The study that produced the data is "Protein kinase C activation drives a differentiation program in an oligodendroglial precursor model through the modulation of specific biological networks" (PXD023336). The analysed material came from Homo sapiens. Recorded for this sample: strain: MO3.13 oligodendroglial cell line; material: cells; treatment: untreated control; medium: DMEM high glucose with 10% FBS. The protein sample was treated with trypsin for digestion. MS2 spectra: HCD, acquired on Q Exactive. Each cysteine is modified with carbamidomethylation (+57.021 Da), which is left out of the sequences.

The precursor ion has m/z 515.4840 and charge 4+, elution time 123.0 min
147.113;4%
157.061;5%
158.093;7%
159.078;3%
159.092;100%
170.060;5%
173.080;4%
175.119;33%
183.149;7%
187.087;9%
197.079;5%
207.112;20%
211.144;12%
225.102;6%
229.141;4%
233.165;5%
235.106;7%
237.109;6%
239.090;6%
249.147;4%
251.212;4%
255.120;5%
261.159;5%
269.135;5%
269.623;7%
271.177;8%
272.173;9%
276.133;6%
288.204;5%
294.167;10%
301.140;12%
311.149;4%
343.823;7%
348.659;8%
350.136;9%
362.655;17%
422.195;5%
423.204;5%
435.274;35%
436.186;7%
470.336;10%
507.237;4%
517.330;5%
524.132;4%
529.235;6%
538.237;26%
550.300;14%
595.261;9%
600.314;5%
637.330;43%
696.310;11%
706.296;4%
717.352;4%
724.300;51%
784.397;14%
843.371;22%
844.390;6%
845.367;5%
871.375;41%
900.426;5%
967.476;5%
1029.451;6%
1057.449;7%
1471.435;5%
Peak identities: y1-NH3 at 158.093, imm(W) at 159.092, y1 at 175.119, int. SF-CO at 207.112, int. FL-CO at 233.165, int. SF at 235.106, int. FL at 261.159, b4 2+ at 269.623, y2-NH3 at 271.177, y2 at 288.204, b2 at 294.167, int. FSD at 350.136, b6 2+ at 362.655, b3 at 423.204, y3 at 435.274, b7 2+ at 436.186, b8 2+ at 529.235, b4 at 538.237, y4 at 550.300, b5 at 595.261, y5 at 637.330, a6 at 696.310, b6-H2O at 706.296, b6 at 724.300, y6 at 784.397, a7 at 843.371, b7 at 871.375, a8 at 1029.451, b8 at 1057.449
Top candidate: RHEDGEFWMSFSDFLR
Est. probability: 0.99
PTMs: none | Precursor error: +0.7 ppm | Intensity explained: 72% | Backbone bonds with an ion: 13 of 15 | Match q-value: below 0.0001 | Protein's organism: Homo sapiens | Order taken from the database: R1-H2, M9-S10